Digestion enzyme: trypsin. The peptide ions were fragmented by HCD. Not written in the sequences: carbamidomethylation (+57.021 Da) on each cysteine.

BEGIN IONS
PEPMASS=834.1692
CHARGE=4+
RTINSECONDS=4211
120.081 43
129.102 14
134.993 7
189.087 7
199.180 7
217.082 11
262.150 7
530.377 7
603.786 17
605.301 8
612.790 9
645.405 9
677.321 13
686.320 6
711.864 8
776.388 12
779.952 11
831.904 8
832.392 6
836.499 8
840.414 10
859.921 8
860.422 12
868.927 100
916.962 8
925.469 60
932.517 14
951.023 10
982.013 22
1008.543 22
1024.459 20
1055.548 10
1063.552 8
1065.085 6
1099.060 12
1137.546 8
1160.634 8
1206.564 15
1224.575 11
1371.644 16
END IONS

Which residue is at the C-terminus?
That is lysine (K).

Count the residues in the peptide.
Peptide length = 29 residues.

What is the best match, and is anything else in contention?
SESTFKNTEISFILGQEFDEVTADDRKVK
How sure: 99%

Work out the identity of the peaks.
y4+ = 530.377 | y5+ = 645.405 | y8+ = 932.517 | y10+ = 1160.634 | y12++ = 711.864 | y13++ = 776.388 | y14++ = 840.414 | y15++ = 868.927 | y16++ = 925.469 | y17++ = 982.013 | y18++ = 1055.548 | y19++ = 1099.060 | b2+ = 217.082 | b9+ = 1024.459 | b10+ = 1137.546 | b11+ = 1224.575 | b11++ = 612.790 | b12+ = 1371.644 | b12++ = 686.320 | y1-H2O+ = 129.102 | y14-NH3++ = 831.904 | y15-H2O++ = 859.921 | y16-NH3++ = 916.962 | b11-H2O+ = 1206.564 | b11-H2O++ = 603.786 | b12-H2O++ = 677.321 | a2+ = 189.087 | F immonium = 120.081 | y15-H2O++ M+1 = 860.422

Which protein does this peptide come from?
Fatty acid-binding protein, adipocyte (FABP4, P15090), residues 54 to 82.

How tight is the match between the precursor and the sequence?
By calculation the m/z is 834.1676, which means an error of +1.9 ppm.

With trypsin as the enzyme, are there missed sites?
The chain stayed uncut after K6, R26 and K27, which makes 3.